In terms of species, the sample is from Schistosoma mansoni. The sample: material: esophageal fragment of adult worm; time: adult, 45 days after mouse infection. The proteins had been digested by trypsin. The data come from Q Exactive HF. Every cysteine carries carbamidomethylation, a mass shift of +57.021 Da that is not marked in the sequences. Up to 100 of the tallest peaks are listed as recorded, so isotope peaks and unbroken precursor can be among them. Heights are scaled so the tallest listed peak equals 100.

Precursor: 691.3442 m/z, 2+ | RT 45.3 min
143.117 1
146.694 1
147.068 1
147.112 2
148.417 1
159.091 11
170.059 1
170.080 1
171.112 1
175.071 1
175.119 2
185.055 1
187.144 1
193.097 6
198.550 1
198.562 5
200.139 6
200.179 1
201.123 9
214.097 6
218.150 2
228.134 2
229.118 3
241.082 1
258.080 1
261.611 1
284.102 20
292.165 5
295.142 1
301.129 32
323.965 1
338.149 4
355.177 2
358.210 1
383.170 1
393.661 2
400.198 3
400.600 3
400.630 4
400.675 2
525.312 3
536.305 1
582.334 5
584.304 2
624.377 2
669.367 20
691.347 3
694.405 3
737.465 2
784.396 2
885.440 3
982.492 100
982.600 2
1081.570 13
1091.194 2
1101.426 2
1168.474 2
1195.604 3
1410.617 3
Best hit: WNVPTDSPNPVR (confidence 0.99)
Modifications: none | Chemical formula: C61H92N18O19 | Calculated monoisotopic mass: 1380.6786 Da | Precursor error: -3.4 ppm | Intensity explained: 68% | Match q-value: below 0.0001 | Order not fixed by the main ion series: P8-V11
Ions assigned: 159.09: imm W | 175.12: y1 | 284.10: b2-NH3 | 301.13: b2 | 383.17: b3-NH3 | 400.20: b3 | 582.33: y5 | 669.37: y6 | 691.35: precursor++ | 784.40: y7 | 885.44: y8 | 982.49: y9 | 1081.57: y10 | 1195.60: y11